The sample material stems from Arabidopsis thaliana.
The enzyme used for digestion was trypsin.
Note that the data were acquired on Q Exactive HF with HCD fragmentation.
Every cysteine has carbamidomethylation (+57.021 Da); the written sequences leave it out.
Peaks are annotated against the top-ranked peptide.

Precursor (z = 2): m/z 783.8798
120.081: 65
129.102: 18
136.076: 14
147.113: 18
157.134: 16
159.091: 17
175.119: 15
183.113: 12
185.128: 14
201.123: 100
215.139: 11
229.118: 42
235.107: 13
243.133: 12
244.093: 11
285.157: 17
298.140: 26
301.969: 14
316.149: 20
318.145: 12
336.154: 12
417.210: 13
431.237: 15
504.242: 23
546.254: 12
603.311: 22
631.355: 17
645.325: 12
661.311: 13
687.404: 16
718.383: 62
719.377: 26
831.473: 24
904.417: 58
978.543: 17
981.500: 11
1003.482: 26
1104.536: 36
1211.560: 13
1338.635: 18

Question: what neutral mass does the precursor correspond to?
1565.745 Da = 2 × (m/z − 1.00728).

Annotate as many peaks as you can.
120.08 is immonium F, 129.10 is y1-H2O, 147.11 is y1, 159.09 is immonium W, 201.12 is a2, 229.12 is b2, 235.11 is internal SF, 244.09 is internal QD, 298.14 is b3-H2O, 316.15 is b3, 318.15 is internal SFT-H2O, 336.15 is internal SFT, 504.24 is y5, 546.25 is b5-H2O, 603.31 is y6, 645.33 is b6-H2O, 661.31 is y12-NH3^2+, 904.42 is y8, 1003.48 is y9, 1104.54 is y10, 1338.64 is y12

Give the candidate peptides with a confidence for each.
N[+0.9840]ISFTVWDVGGQDK 98%

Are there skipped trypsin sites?
No missed sites.

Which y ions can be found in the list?
y1, y5, y6, y8, y9, y10 and y12.

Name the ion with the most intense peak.
Ion: a2. m/z: 201.123. Corresponds to the first 2 residues (NI), charge 1+, minus CO.